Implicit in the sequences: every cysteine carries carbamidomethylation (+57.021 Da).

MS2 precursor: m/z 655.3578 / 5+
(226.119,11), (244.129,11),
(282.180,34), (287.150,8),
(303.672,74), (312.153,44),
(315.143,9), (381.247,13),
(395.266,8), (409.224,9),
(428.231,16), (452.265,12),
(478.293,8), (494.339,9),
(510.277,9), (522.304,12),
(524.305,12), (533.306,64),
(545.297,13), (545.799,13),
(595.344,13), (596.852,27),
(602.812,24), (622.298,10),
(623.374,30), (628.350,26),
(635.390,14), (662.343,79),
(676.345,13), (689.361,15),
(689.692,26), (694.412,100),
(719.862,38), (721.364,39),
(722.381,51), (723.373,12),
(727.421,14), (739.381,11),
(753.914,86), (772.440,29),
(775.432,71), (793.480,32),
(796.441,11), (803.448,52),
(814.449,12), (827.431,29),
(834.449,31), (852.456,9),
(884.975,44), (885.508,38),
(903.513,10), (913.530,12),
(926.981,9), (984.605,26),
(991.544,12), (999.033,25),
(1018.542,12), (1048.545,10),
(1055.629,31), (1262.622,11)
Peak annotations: 533.306 = y5, 662.343 = y6, 775.432 = y7, 903.513 = y8, 452.265 = y8++, 1018.542 = y9, 545.297 = y10++, 602.812 = y11++, 676.345 = y12++, 719.862 = y13++, 926.981 = y17++, 689.361 = y19+++, 722.381 = y20+++, 827.431 = y23+++, 381.247 = b4, 494.339 = b5, 623.374 = b6, 694.412 = b7, 793.480 = b8, 885.508 = y8-H2O, 991.544 = b10-H2O, 244.129 = internal DK, 282.180 = internal PAI, 395.266 = internal PAIL, 524.305 = internal PAILE, 595.344 = internal PAILEA, 545.799 = y10++ isotope, 689.692 = y19+++ isotope
Candidate peptides: {"VPAILEAVESVVGRPAFVSFDADKLEGSLTR": 0.99}
Modifications: none | Error: +2.3 ppm | Matched intensity: 52% | Cleavages seen: 17 of 30 | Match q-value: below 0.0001 | Protein match: Small ribosomal subunit protein uS4 (rpsD, P59133) | Residues: 149-179 | Organism: Streptococcus mutans

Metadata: Organism of origin: Streptococcus mutans serotype C. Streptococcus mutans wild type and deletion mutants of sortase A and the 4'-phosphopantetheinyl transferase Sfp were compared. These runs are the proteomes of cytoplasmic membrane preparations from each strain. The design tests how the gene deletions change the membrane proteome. Sample conditions: material: cytoplasmic membrane; medium: Terleckyj defined medium; genotype: wild type. The enzyme used for digestion was trypsin. Tandem mass spectra were obtained on Q Exactive HF.